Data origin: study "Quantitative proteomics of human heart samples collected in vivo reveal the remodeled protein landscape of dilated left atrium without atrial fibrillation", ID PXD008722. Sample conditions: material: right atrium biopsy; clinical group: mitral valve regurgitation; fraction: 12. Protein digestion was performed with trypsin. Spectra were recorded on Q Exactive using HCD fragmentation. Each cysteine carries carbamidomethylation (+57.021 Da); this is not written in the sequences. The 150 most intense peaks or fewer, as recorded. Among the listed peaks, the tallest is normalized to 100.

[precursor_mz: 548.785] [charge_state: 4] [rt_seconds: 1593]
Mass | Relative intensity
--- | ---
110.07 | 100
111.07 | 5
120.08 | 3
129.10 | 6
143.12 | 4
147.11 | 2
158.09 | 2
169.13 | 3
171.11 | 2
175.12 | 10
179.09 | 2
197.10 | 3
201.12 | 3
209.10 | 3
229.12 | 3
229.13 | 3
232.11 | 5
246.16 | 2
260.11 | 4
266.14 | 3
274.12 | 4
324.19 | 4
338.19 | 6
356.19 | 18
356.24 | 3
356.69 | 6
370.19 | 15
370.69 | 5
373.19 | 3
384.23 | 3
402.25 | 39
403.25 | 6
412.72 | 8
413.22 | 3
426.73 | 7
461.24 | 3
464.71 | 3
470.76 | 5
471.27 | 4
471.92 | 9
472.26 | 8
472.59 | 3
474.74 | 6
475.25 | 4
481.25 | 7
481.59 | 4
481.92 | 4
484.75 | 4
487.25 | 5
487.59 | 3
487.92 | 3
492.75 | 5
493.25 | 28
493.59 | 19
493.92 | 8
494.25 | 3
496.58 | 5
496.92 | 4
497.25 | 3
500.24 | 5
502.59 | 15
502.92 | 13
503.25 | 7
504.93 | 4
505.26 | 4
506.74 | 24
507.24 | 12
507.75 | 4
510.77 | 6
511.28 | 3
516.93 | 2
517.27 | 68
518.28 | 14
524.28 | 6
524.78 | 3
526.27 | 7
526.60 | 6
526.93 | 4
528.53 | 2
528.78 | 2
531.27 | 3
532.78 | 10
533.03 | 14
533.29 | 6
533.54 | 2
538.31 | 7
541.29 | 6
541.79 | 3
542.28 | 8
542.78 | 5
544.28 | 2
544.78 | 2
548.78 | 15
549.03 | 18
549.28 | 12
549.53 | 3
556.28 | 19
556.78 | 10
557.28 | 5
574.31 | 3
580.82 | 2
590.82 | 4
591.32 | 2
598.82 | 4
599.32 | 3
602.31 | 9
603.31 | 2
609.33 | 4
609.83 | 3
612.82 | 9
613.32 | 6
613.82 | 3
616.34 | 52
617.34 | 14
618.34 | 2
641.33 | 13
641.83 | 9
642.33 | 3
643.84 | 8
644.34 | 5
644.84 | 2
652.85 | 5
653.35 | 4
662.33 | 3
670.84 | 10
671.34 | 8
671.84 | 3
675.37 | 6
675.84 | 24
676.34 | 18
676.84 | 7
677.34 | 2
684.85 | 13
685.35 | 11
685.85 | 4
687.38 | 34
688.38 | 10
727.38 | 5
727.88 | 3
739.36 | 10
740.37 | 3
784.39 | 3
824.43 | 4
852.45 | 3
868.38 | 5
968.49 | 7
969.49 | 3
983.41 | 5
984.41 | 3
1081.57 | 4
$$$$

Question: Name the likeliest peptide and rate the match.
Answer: {"RINM(+15.99)AHLCVIGSHAVN(+0.98)GVAR": "99%"}

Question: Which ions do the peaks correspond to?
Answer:
imm(H) 110.07
imm(H) iso1 111.07
internal IG-CO 143.12
y1-NH3 158.09
internal IG 171.11
y1 175.12
internal AH 209.10
y2-NH3 229.13
internal CV-CO 232.11
y2 246.16
internal CV 260.11
b4 2+ 266.14
internal LC 274.12
a3 356.24
b6 2+ 370.19
b6 2+ iso1 370.69
internal LCV 373.19
b3 384.23
y4 402.25
y4 iso1 403.25
y8 2+ 412.72
y8 2+ iso1 413.22
b7 2+ 426.73
y10 2+ 484.75
y5-NH3 500.24
b13 3+ 502.59
b13 3+ iso1 502.92
b13 3+ iso2 503.25
b8 2+ 506.74
b8 2+ iso1 507.24
b8 2+ iso2 507.75
y5 517.27
y5 iso1 518.28
b14 3+ 526.27
b14 3+ iso1 526.60
b14 3+ iso2 526.93
b4 531.27
precursor-CH4SO 4+ 532.78
precursor-CH4SO 4+ iso1 533.03
precursor-CH4SO 4+ iso2 533.29
precursor-CH4SO 4+ iso3 533.54
b5-CH4SO 538.31
y11 2+ 541.29
y11 2+ iso1 541.79
precursor-H2O 4+ 544.28
precursor 4+ 548.78
precursor 4+ iso1 549.03
precursor 4+ iso2 549.28
precursor 4+ iso3 549.53
b9 2+ 556.28
b9 2+ iso1 556.78
b9 2+ iso2 557.28
a5 574.31
y12 2+ 590.82
y12 2+ iso1 591.32
b5 602.31
b5 iso1 603.31
b10 2+ 612.82
b10 2+ iso1 613.32
b10 2+ iso2 613.82
y6 616.34
y6 iso1 617.34
y6 iso2 618.34
b11 2+ 641.33
b11 2+ iso1 641.83
b11 2+ iso2 642.33
y13-NH3 2+ 662.33
y13 2+ 670.84
y13 2+ iso1 671.34
y13 2+ iso2 671.84
b6-CH4SO 675.37
b12-H2O 2+ 675.84
b12-H2O 2+ iso1 676.34
b12-H2O 2+ iso2 676.84
b12-H2O 2+ iso3 677.34
b12 2+ 684.85
b12 2+ iso1 685.35
b12 2+ iso2 685.85
y7 687.38
y7 iso1 688.38
y14 2+ 727.38
y14 2+ iso1 727.88
b6 739.36
b6 iso1 740.37
y8 824.43
b7 852.45
y10 968.49
y10 iso1 969.49
y11 1081.57